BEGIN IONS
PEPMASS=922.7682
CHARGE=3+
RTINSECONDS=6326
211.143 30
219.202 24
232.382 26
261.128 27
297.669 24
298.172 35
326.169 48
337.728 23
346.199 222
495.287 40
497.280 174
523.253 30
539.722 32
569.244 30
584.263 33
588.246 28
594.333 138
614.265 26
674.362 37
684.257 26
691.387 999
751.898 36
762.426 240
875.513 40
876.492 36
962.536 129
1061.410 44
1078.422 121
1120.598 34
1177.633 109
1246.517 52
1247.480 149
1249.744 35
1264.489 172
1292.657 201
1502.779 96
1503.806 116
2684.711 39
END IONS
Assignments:
497.280 y4
594.333 y5
297.669 y5 2+
691.387 y6
346.199 y6 2+
762.426 y7
875.513 y8
962.536 y9
1120.598 y11
1177.633 y12
1292.657 y13
1502.779 y15
751.898 y15 2+
614.265 b5
1078.422 b9
539.722 b9 2+
1264.489 b10
674.362 y6-NH3
1061.410 b9-NH3
1247.480 b10-NH3
211.143 internal-PI
326.169 internal-PID
Match: QNSHFSTM(ox)EWPIDGGTSLAPPPPQR (near certain, 99%)
PTMs: oxidation on M8; Formula: C121H180N34O39S; Error: -1.4 ppm; Precursor neutral mass: 2765.283 Da; Residues the ladder does not order: Q1-F5, S6-E9, P11-I12, G15-T16, P22-R25

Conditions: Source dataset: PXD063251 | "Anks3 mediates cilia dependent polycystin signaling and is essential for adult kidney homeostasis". Species of origin: Mus musculus. The study asks how Anks3 mediates cilia-dependent polycystin signaling in the kidney. Anks3 was immunoprecipitated from primary kidney cell cultures of an inducible Pkd1 conditional mouse line, with (Pkd1 knockout) or without (wild type) in vitro doxycycline induction, three mice each. The Anks3 interactors and phosphorylation changes were compared by label-free proteomics. For digestion, trypsin was used. Spectrometer: Q Exactive Plus.